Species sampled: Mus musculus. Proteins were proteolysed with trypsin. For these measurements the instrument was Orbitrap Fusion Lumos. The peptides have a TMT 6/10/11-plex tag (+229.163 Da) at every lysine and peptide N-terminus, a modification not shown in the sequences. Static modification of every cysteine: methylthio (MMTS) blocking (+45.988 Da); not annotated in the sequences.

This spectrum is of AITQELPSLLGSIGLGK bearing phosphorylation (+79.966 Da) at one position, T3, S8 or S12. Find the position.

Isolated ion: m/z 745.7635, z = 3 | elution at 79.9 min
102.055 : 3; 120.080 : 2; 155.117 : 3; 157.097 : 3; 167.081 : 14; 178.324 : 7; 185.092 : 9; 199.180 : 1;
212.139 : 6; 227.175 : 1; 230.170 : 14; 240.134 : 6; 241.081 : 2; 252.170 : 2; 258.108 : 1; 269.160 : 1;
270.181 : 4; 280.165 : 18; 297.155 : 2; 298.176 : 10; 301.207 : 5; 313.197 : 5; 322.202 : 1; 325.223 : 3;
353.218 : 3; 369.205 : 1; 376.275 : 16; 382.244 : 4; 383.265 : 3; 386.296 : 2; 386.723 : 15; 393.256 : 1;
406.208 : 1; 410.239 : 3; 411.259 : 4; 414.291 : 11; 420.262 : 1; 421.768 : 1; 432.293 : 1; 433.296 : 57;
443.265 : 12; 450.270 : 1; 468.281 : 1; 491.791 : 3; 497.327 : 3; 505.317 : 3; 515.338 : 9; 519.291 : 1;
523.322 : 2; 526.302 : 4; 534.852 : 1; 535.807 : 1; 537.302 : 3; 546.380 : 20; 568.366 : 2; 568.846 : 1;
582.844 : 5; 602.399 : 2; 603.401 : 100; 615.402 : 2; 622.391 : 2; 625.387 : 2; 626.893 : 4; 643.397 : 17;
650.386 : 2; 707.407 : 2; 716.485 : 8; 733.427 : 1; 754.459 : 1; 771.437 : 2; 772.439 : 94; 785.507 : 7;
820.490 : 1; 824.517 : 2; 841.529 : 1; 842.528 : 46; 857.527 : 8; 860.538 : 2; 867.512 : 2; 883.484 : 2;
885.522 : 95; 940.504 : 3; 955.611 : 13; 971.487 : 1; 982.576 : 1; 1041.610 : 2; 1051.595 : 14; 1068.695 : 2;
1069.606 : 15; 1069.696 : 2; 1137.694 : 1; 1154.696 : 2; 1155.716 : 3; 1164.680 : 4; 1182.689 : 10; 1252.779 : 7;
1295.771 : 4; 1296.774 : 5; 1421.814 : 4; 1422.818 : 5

Assigned site S12: AITQELPSLLGS[+79.9663]IGLGK. Localization to S12 is in line with b8 at 1069.606, b9 at 1182.689 and b10 at 1295.771; localization to S8 is not. For b4 at 643.397, b5 at 772.439 and b6 at 885.522, S12 gives a match and placement on T3 gives none.

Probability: 99%
What each peak is: 603.401 y4; 885.522 b6; 772.439 b5; 433.296 y2; 842.528 y7-H3PO4; 546.380 y3; 280.165 int. LPS-H2O; 643.397 b4; 376.275 y1; 1069.606 b8; 167.081 int. PS-H2O; 230.170 intact tag; 1051.595 b8-H2O; 955.611 y8-H3PO4; 414.291 b2; 298.176 int. LPS; 1182.689 b9; 185.092 int. PS; 515.338 b3; 857.527 a6; 716.485 y5; 1252.779 y11-H3PO4; 785.507 y6-H3PO4; 1422.818 b12-H3PO4 13C; 1296.774 b10 13C; 301.207 b1; 1295.771 b10; 1164.680 b9-H2O; 1421.814 b12-H3PO4; 411.259 int. LPSL; 626.893 y11-H3PO4²⁺; 157.097 int. PS-CO; 102.055 E immonium; 940.504 y7; 497.327 b3-H2O; 867.512 b6-H2O; 615.402 a4; 386.296 a2; 1069.696 y9-H3PO4 13C; 1154.696 a9; 883.484 y6; 625.387 b4-H2O; 1041.610 a8; 1068.695 y9-H3PO4; 258.108 int. QE; 421.768 y7-H3PO4²⁺; 199.180 int. LL-CO; 982.576 b7; 393.256 y6-H3PO4²⁺; 534.852 y9-H3PO4²⁺; 468.281 int. PSLLG; 227.175 int. LL